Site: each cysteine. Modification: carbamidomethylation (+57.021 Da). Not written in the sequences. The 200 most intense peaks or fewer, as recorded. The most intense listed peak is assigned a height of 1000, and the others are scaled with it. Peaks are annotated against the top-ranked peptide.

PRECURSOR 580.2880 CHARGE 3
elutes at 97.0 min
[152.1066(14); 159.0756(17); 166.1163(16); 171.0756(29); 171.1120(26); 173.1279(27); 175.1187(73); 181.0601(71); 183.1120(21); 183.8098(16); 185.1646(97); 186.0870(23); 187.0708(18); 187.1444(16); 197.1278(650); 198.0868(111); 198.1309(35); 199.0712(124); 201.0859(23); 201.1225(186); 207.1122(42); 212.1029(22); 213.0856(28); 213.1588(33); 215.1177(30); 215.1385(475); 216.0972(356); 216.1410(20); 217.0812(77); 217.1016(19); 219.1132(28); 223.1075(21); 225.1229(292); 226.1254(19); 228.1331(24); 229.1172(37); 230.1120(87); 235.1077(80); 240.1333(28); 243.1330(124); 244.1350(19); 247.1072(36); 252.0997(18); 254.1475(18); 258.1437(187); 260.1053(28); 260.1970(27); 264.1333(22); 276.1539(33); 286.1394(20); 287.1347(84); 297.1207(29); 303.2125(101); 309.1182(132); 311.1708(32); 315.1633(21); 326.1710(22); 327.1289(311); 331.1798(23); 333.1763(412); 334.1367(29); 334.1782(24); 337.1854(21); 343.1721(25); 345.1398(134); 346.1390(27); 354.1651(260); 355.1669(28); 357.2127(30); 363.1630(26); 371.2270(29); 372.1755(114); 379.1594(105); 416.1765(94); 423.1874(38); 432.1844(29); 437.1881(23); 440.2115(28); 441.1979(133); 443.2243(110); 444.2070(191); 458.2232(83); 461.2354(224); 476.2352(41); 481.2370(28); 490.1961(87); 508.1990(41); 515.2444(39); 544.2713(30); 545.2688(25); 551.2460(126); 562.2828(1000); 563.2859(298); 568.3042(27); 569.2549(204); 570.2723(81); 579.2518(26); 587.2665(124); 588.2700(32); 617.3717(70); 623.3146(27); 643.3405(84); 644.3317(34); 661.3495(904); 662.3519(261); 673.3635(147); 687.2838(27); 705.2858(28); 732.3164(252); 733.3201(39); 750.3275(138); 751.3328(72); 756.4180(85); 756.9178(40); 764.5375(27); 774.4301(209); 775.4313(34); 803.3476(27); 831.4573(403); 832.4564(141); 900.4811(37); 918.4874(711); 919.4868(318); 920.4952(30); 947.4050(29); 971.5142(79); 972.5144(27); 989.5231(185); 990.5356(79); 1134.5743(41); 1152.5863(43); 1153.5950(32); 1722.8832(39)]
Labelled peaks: y2 +EK (276.1539); y3 +G (333.1763); y4 +Q (461.2354); y5 +T (562.2828); y6 +V (661.3495); y6²⁺ (331.1798); y7 +L (774.4301); y8 +G (831.4573); y9 +S (918.4874); y10 +A (989.5231); y11 +Y (1152.5863); b2 +EI (243.1330); b3 +E (372.1755); b5 +SQ (587.2665); b6 +Y (750.3275); y2-H2O (258.1437); y3-H2O (315.1633); y4-H2O (443.2243); y4-NH3 (444.2070); y5-H2O (544.2713); y6-H2O (643.3405); y7-H2O (756.4180); y9-H2O (900.4811); y10-H2O (971.5142); y11-H2O (1134.5743); b2-H2O (225.1229); b3-H2O (354.1651); b4-H2O (441.1979); b5-H2O (569.2549); b6-H2O (732.3164); b7-H2O (803.3476); b9-H2O (947.4050); a2 (215.1385); internal AS (159.0756); internal GL (171.1120); internal VT-CO (173.1279); internal VT-H2O (183.1120); internal LV-CO (185.1646); internal QG (186.0870); internal GE (187.0708); internal SQ-H2O (198.0868); internal ES-H2O (199.0712); internal VT (201.1225); internal YA-CO (207.1122); internal TQ-H2O (212.1029); internal LV (213.1588); internal SQ (216.0972); internal ES (217.0812); internal TQ (230.1120); internal YA (235.1077); internal TQG (287.1347); internal ESQ-H2O (327.1289); internal ESQ (345.1398); internal SGLV (357.2127); internal QYA (363.1630); internal GLVT (371.2270); internal SQY (379.1594); internal TQGE (416.1765); internal IESQ (458.2232); internal ESQY (508.1990); a2 isotope (216.1410); internal SQ isotope (217.1016); b2-H2O isotope (226.1254); b2 isotope (244.1350); y3 isotope (334.1782); b3-H2O isotope (355.1669); y5 isotope (563.2859); b5 isotope (588.2700); y6 isotope (662.3519); b6-H2O isotope (733.3201); b6 isotope (751.3328); y7 isotope (775.4313); y8 isotope (832.4564); y9 isotope (919.4868); y9 2nd isotope (920.4952); y10-H2O isotope (972.5144); y11 isotope (1153.5950)
ID: EIESQYASGLVTQGEK [very high]
PTMs: none; Theoretical neutral mass: 1737.8421 Da; Mass error: +0.0 ppm; Share of listed intensity explained: 79%; Cleavages seen: 12 of 15; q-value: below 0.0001; Protein: DNA-directed RNA polymerase subunit beta' (rpoC, Q9HWC9); Location: 663-678; Taxon: Pseudomonas aeruginosa; Observed mass: 1737.842 Da

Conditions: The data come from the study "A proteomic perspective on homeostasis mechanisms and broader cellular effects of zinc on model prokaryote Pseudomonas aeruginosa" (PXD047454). Sample origin: Pseudomonas aeruginosa PAO1. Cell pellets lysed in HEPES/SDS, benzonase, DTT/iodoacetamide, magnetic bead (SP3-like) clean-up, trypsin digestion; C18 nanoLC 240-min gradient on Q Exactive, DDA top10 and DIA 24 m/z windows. Proteolytic enzyme: trypsin. Which instrument? Q Exactive.